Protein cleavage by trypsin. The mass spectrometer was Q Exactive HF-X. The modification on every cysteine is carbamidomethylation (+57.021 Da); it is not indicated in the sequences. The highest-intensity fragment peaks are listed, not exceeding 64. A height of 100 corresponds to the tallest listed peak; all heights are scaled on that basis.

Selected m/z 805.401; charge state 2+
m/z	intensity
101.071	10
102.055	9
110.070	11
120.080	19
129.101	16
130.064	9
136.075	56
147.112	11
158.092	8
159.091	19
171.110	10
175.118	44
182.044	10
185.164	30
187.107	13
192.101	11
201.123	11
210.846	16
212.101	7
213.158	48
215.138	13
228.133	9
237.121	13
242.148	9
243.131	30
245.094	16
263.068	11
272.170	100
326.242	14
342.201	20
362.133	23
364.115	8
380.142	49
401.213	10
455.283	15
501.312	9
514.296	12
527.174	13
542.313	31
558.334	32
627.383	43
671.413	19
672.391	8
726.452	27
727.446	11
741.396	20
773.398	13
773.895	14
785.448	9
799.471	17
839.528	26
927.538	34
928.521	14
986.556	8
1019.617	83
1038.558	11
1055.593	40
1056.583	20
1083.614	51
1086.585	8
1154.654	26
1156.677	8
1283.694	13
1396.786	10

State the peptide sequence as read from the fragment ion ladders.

Precursor m/z 805.401 at 2+ works out to 1608.787 Da neutral mass.

y series from the C-terminal end, starting value H2O + H+ (19.018):
y1 175.118: +156.100 = R
y2 272.170: +97.052 = P
y3 401.213: +129.043 = E
y4 514.296: +113.083 = L/I
y5 627.383: +113.087 = L/I
y6 726.452: +99.069 = V
y7 839.528: +113.076 = L/I
y8 986.556: +147.028 = M(+15.99)
y9 1083.614: +97.058 = P
Remaining mass between the last y ion and MH+: 526.18 = a gap of unknown composition

b series (read from the N-terminus; start 1.007, a proton):
b? 380.142: +379.135 = a gap of unknown composition
b? 527.174: +147.032 = M(+15.99)

Result: [379.135]M(ox)PM(ox)LVLLEPR, incomplete where a mass is shown. Read L as L or I.

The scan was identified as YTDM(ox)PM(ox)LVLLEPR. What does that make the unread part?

YTD accounts for the 379.135 gap (calc. 379.138).
The peptide's calculated mass is 1608.789 Da.

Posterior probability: 0.99
Fragment ions:
272.170 → y2
1019.617 → y9-CH4SO
136.075 → imm(Y)
1083.614 → y9
380.142 → b3
175.118 → y1
627.383 → y5
542.313 → y9++
726.452 → y6
839.528 → y7
362.133 → b3-H2O
455.283 → VLLE internal
326.242 → LVL internal
773.895 → precursor-CH4SO++ M+1
237.121 → a2
773.398 → precursor-CH4SO++
527.174 → b4
514.296 → y4
401.213 → y3
102.055 → imm(E)
158.092 → y1-NH3
364.115 → TDM(ox) internal
986.556 → y8